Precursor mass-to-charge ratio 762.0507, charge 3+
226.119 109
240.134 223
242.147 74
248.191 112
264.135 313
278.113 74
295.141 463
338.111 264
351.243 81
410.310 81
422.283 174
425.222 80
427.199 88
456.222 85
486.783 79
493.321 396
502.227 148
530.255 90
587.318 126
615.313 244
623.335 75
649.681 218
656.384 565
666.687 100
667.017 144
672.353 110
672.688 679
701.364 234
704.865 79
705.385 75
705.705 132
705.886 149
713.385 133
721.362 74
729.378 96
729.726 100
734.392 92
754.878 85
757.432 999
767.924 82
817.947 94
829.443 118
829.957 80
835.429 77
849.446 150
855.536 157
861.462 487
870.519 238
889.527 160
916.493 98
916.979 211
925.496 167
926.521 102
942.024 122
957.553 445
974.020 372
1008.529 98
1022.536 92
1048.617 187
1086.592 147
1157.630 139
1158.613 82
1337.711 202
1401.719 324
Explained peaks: PQ internal at 226.12; b3-98 at 240.13; b3 at 338.11; y3 at 351.24; y4 at 422.28; y5 at 493.32; b12-98(2+) at 615.31; y18(3+) at 649.68; y6 at 656.38; y13(2+) at 701.36; y7 at 757.43; y15(2+) at 817.95; y16(2+) at 861.46; y8 at 870.52; y17-18(2+) at 916.49; y17-17(2+) at 916.98; y17(2+) at 925.50; y18-64(2+) at 942.02; y9 at 957.55; y18(2+) at 974.02; y19-98(2+) at 1008.53; y10 at 1086.59; y11 at 1157.63; y13-64 at 1337.71; y13 at 1401.72
Interpretation: AVS[+79.9663]PQSTK[+4.0251]PM[+15.9949]AESITYAAVAR[+6.0201] [99%]
Mods: phosphorylation on S3, a SILAC label on K8, oxidation on M10 and a heavy SILAC label on R21 | Molecular formula: C88[13C]6H153[2H]4N26O35PS | Theoretical neutral mass: 2283.1215 Da | Error: +3.8 ppm | Intensity explained: 56% | Cleavages seen: 14 of 20 | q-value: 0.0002 | Organism: Homo sapiens | Neutral mass: 2283.130 Da

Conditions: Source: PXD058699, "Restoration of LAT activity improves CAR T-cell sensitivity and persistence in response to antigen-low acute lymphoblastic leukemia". organism=Homo sapiens. Sample conditions: strain: Jurkat (CD22BBz CAR clone) co-incubated with NALM6; material: cells; time: 15 min co-incubation; extract: phosphopeptides (TiO2 and Fe-NTA enrichment); fraction: high pH fraction 11. The sample was digested using trypsin. Fragmentation was carried out by HCD, with Q Exactive HF-X as the instrument.